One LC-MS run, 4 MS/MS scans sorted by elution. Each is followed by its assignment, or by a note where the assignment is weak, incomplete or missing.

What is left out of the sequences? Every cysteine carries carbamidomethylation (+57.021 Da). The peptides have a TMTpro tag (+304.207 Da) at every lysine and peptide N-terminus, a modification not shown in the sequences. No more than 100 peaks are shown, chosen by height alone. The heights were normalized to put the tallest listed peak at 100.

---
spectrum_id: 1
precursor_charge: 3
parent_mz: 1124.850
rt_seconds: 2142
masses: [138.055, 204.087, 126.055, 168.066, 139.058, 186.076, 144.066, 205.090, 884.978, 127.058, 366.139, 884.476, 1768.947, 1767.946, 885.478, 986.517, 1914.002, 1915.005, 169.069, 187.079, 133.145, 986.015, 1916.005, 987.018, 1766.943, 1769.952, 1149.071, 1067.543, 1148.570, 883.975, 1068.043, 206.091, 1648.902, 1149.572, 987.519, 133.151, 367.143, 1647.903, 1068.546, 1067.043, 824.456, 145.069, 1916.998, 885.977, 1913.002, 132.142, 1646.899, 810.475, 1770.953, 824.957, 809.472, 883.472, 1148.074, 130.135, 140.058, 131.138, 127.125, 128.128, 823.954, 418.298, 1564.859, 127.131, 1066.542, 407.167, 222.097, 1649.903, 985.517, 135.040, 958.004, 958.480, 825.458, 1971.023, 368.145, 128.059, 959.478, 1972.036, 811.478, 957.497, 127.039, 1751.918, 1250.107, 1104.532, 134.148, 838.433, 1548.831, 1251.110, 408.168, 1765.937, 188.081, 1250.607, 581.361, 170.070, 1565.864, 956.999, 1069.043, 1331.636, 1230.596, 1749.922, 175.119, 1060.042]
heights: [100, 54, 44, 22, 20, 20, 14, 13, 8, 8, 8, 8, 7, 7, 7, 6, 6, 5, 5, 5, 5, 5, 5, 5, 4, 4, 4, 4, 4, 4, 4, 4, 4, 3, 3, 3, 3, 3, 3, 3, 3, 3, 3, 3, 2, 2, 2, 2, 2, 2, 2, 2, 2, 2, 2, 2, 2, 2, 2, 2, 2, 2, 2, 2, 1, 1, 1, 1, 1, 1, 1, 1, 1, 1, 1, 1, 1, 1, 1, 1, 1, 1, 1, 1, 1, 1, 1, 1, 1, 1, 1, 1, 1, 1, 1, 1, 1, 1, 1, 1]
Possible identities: unknown

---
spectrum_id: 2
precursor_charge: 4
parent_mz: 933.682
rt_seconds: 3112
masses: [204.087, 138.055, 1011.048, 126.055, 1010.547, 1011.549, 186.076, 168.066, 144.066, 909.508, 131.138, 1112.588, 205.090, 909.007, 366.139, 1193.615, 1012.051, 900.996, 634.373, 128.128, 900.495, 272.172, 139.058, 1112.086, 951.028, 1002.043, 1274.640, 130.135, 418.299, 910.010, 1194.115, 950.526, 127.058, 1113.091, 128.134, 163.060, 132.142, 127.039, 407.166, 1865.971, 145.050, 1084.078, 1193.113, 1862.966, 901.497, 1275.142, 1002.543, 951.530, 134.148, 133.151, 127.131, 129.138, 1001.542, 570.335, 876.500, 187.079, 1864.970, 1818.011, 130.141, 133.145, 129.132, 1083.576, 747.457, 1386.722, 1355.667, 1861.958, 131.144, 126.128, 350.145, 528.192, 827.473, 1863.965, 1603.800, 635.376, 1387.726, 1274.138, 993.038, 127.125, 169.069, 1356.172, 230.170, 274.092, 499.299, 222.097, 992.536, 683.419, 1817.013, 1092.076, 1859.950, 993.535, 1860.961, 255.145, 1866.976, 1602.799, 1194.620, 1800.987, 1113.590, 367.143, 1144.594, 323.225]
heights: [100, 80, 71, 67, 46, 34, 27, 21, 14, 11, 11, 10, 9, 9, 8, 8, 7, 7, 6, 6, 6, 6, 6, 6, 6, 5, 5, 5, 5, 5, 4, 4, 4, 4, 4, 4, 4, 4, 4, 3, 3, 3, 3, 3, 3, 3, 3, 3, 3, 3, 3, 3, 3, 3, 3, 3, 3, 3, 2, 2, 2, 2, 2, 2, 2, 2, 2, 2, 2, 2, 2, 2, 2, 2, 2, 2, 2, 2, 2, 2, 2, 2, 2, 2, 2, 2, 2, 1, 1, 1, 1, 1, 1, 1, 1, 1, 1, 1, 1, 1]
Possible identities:
1. ITDIENGSLANIPR carrying about 1915 Da of N-glycan of unsettled composition [high, 90%]
Annotation: 272.172 y2 | 499.299 y4 | 570.335 y5 | 683.419 y6 | 827.473 y8 | 418.299 b1 | 634.373 b3 | 747.457 b4 | 876.500 b5 | 255.145 y2-NH3 | 138.055 oxonium HexNAc fragment | 144.066 oxonium HexNAc fragment | 168.066 oxonium HexNAc-2H2O | 186.076 oxonium HexNAc-H2O | 204.087 oxonium HexNAc | 366.139 oxonium HexHexNAc | 528.192 oxonium Hex2HexNAc | 909.007 Y0²⁺ | 1010.547 Y1²⁺ | 1083.576 Y1+Fuc²⁺ | 1112.086 Y2²⁺ | 1193.113 Y3²⁺ | 1274.138 Y4²⁺ | 1817.013 Y0 | 126.128 tag reporter | 127.125 tag reporter | 127.131 tag reporter | 128.128 tag reporter | 128.134 tag reporter | 129.132 tag reporter | 129.138 tag reporter | 130.135 tag reporter | 130.141 tag reporter | 131.138 tag reporter | 131.144 tag reporter | 132.142 tag reporter | 133.145 tag reporter | 133.151 tag reporter | 134.148 tag reporter | 139.058 oxonium HexNAc fragment isotope | 169.069 oxonium HexNAc-2H2O isotope | 187.079 oxonium HexNAc-H2O isotope | 205.090 oxonium HexNAc isotope | 367.143 oxonium HexHexNAc isotope | 635.376 b3 isotope | 909.508 Y0²⁺ isotope | 910.010 Y0²⁺ 2nd isotope | 1011.048 Y1²⁺ isotope | 1011.549 Y1²⁺ 2nd isotope | 1012.051 Y1²⁺ 3rd isotope | 1084.078 Y1+Fuc²⁺ isotope | 1112.588 Y2²⁺ isotope | 1113.091 Y2²⁺ 2nd isotope | 1113.590 Y2²⁺ 3rd isotope | 1193.615 Y3²⁺ isotope | 1194.115 Y3²⁺ 2nd isotope | 1194.620 Y3²⁺ 3rd isotope | 1274.640 Y4²⁺ isotope | 1275.142 Y4²⁺ 2nd isotope | 1818.011 Y0 isotope

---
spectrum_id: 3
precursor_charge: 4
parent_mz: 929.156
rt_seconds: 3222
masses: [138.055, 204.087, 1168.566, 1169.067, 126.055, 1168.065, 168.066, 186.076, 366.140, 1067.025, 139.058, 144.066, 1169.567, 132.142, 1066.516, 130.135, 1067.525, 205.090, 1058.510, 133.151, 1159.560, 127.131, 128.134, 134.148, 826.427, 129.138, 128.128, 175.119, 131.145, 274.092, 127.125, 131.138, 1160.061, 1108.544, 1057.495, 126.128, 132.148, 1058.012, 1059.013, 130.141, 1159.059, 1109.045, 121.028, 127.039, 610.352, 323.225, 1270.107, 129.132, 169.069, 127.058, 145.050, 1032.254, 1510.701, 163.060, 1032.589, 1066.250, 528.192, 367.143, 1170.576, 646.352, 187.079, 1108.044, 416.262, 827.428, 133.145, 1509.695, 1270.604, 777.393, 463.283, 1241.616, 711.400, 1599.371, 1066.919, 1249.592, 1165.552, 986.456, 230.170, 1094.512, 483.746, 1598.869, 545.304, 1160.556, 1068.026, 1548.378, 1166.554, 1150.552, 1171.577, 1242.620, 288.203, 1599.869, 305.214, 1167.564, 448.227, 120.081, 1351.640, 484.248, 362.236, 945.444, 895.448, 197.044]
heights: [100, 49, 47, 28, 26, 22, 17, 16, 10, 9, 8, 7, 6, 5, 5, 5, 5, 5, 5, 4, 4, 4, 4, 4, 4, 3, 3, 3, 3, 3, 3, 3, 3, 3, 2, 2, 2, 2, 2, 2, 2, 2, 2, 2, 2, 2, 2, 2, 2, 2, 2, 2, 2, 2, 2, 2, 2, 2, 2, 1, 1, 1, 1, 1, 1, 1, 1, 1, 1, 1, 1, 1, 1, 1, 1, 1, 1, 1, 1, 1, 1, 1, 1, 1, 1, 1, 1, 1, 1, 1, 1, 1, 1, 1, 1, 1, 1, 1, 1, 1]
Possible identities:
1. GTFTDCALAN[Glycan:HexNAc3Hex6]MTEQIR [high, 90%]
Monoisotopic mass: 3712.5913 Da; Explained intensity: 81%
Annotation: 175.119 y1 | 416.262 y3 | 646.352 y5 | 777.393 y6 | 463.283 b2 | 610.352 b3 | 711.400 b4 | 826.427 b5 | 986.456 b6 | 1057.495 b7 | 1241.616 b9 | 138.055 oxonium HexNAc fragment | 144.066 oxonium HexNAc fragment | 168.066 oxonium HexNAc-2H2O | 186.076 oxonium HexNAc-H2O | 204.087 oxonium HexNAc | 366.140 oxonium HexHexNAc | 528.192 oxonium Hex2HexNAc | 1066.516 Y0²⁺ | 1168.065 Y1²⁺ | 305.214 whole tag | 126.128 tag reporter | 127.125 tag reporter | 127.131 tag reporter | 128.128 tag reporter | 128.134 tag reporter | 129.132 tag reporter | 129.138 tag reporter | 130.135 tag reporter | 130.141 tag reporter | 131.138 tag reporter | 131.145 tag reporter | 132.142 tag reporter | 132.148 tag reporter | 133.145 tag reporter | 133.151 tag reporter | 134.148 tag reporter | 139.058 oxonium HexNAc fragment isotope | 169.069 oxonium HexNAc-2H2O isotope | 187.079 oxonium HexNAc-H2O isotope | 205.090 oxonium HexNAc isotope | 367.143 oxonium HexHexNAc isotope | 827.428 b5 isotope | 1067.025 Y0²⁺ isotope | 1067.525 Y0²⁺ 2nd isotope | 1068.026 Y0²⁺ 3rd isotope | 1168.566 Y1²⁺ isotope | 1169.067 Y1²⁺ 2nd isotope | 1169.567 Y1²⁺ 3rd isotope | 1242.620 b9 isotope

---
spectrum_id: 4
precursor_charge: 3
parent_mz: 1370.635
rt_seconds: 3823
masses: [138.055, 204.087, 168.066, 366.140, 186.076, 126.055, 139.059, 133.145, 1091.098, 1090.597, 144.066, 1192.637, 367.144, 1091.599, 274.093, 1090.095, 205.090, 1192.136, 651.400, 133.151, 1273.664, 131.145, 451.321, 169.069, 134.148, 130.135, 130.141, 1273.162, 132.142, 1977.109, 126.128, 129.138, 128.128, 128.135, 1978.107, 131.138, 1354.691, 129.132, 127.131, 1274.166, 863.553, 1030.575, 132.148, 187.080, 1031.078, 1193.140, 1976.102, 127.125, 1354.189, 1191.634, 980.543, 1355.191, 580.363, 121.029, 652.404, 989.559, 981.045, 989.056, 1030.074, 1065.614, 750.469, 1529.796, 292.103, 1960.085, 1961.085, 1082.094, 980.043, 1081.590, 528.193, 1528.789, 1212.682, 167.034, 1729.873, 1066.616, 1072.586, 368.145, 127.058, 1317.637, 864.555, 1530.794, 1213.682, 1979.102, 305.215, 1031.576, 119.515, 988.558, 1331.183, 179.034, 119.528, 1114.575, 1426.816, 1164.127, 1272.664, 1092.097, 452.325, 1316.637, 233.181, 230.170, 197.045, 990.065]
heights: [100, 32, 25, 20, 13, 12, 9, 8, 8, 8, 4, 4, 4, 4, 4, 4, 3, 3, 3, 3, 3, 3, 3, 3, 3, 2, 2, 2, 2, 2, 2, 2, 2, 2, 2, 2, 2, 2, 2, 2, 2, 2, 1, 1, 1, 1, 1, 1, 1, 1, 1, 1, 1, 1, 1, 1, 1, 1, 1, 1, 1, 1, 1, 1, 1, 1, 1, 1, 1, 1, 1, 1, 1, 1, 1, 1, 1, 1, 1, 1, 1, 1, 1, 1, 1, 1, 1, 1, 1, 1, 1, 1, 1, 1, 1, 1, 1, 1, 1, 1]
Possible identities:
1. NMTLFSDLVAEK plus an N-glycan near 2134 Da; its composition is open [high, 90%]
Annotation: 451.321 y1 | 580.363 y2 | 651.400 y3 | 863.553 y5 | 138.055 oxonium HexNAc fragment | 144.066 oxonium HexNAc fragment | 168.066 oxonium HexNAc-2H2O | 186.076 oxonium HexNAc-H2O | 204.087 oxonium HexNAc | 366.140 oxonium HexHexNAc | 1090.095 Y1²⁺ | 1191.634 Y2²⁺ | 1976.102 Y0 | 305.215 whole tag | 126.128 tag reporter | 127.125 tag reporter | 127.131 tag reporter | 128.128 tag reporter | 128.135 tag reporter | 129.132 tag reporter | 129.138 tag reporter | 130.135 tag reporter | 130.141 tag reporter | 131.138 tag reporter | 131.145 tag reporter | 132.142 tag reporter | 132.148 tag reporter | 133.145 tag reporter | 133.151 tag reporter | 134.148 tag reporter | 139.059 oxonium HexNAc fragment isotope | 169.069 oxonium HexNAc-2H2O isotope | 187.080 oxonium HexNAc-H2O isotope | 205.090 oxonium HexNAc isotope | 367.144 oxonium HexHexNAc isotope | 368.145 oxonium HexHexNAc 2nd isotope | 452.325 y1 isotope | 652.404 y3 isotope | 864.555 y5 isotope | 1090.597 Y1²⁺ isotope | 1091.098 Y1²⁺ 2nd isotope | 1091.599 Y1²⁺ 3rd isotope | 1192.136 Y2²⁺ isotope | 1192.637 Y2²⁺ 2nd isotope | 1193.140 Y2²⁺ 3rd isotope | 1977.109 Y0 isotope | 1978.107 Y0 2nd isotope | 1979.102 Y0 3rd isotope

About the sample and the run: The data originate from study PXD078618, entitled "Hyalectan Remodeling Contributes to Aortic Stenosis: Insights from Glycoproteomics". Sample from Homo sapiens. Sample details: material: aortic valve leaflet; extract: guanidine HCl extract, glycopeptide enriched (HILIC-Z); multiplexed groups: control valve, noncalcified and calcified regions of diseased valve, pooled reference. Enzymatic digestion was performed using trypsin. Which instrument and fragmentation? Orbitrap Ascend and HCD.